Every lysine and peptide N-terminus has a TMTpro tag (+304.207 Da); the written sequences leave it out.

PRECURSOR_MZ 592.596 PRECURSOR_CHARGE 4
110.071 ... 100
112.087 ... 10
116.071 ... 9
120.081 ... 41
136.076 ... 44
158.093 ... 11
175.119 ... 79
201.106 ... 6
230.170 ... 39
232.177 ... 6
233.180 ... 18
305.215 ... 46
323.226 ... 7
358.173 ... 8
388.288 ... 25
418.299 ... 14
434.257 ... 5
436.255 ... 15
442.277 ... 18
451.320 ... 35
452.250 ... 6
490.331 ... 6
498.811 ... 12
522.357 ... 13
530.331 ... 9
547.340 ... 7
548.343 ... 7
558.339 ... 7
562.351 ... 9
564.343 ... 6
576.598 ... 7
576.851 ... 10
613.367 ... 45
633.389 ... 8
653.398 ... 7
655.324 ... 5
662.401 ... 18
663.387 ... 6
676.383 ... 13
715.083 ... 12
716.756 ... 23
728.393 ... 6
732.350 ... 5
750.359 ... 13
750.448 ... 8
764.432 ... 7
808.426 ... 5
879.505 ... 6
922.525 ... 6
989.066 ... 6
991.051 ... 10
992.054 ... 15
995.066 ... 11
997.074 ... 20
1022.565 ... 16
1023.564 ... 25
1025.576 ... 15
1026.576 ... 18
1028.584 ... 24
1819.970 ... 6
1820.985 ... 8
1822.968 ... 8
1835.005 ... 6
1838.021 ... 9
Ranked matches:
  MKQFKDM(ox)LLER [fairly high]
Elemental formula: C87[13C]21H182N20[15N]6O27S2 | Calculated mass: 2366.3636 Da | Share of listed intensity explained: 29% | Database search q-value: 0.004 | From protein: Transcription elongation regulator 1 (TCERG1, O14776) | Organism: Homo sapiens | Measured neutral mass: 2366.355 Da | Order not fixed by the main ion series: K2-Q3, F4-D6, L8-E10
Identified fragments: imm. R-NH3 112.09, imm. F 120.08, y1-NH3 158.09, y1 175.12, whole tag 305.22, b1 436.26, b3^2 498.81, y4 530.33, b6^3 564.34, precursor-CH4SO^4 576.60, precursor-CH4SO^4+i 576.85, y5-CH4SO 613.37, y6-CH4SO 728.39

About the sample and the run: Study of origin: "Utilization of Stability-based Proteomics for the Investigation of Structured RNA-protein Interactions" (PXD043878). The sample originates from Homo sapiens. Recorded for this sample: strain: LNCaP; material: nuclear lysate. Cleavage enzyme: trypsin. The measurements used Orbitrap Exploris 480 as the mass spectrometer and HCD for fragmentation.